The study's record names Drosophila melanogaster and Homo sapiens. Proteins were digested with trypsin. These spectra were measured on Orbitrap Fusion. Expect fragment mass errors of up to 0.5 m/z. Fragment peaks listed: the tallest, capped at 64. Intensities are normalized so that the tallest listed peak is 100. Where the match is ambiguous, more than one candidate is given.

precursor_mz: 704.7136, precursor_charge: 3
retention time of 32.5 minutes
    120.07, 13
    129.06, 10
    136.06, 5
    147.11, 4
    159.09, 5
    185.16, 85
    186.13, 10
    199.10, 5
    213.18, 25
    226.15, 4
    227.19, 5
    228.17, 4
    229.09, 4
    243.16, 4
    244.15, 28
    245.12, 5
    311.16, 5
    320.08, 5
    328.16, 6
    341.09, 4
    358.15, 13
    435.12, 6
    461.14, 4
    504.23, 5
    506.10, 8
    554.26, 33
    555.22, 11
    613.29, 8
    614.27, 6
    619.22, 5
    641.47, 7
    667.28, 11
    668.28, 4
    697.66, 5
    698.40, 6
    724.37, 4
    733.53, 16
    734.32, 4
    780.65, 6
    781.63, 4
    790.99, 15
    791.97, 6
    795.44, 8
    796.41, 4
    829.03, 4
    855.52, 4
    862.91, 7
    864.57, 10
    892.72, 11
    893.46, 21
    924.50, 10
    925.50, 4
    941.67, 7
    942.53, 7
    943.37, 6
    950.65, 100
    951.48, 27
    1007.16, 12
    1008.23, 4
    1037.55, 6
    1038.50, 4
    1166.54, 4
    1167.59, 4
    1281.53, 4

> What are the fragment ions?
- 147.11: y1 +K
- 244.15: y2 +P
- 358.15: y3 +N
- 554.26: y5 +PV
- 667.28: y6 +L
- 795.44: y7 +K
- 924.50: y8 +E
- 1037.55: y9 +L
- 1166.54: y10 +E
- 1281.53: y11 +D
- 641.47: y11^2+
- 733.53: y13^2+ +AL
- 790.99: y14^2+ +D
- 864.57: y15^2+ +F
- 893.46: y16^2+ +G
- 950.65: y17^2+ +D
- 1007.16: y18^2+ +I
- 213.18: b2 +VI
- 328.16: b3 +D
- 129.06: y1-H2O
- 226.15: y2-H2O
- 341.09: y3-NH3
- 724.37: y13-H2O^2+
- 185.16: a2
- 504.23: a5
- 619.22: a6
- 120.07: immonium F
- 555.22: y5 isotope
- 668.28: y6 isotope
- 796.41: y7 isotope
- 925.50: y8 isotope
- 1038.50: y9 isotope

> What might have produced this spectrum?
VIDGFDALDELEKLPVNPK - 99%

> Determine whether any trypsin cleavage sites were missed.
1: after K13.

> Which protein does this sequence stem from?
Peptidyl-prolyl cis-trans isomerase (CG11777-RA, B6IDS9, Drosophila melanogaster), residues 126 to 144 (other genes whose proteins hold it: 1).

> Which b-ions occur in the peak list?
b2 and b3.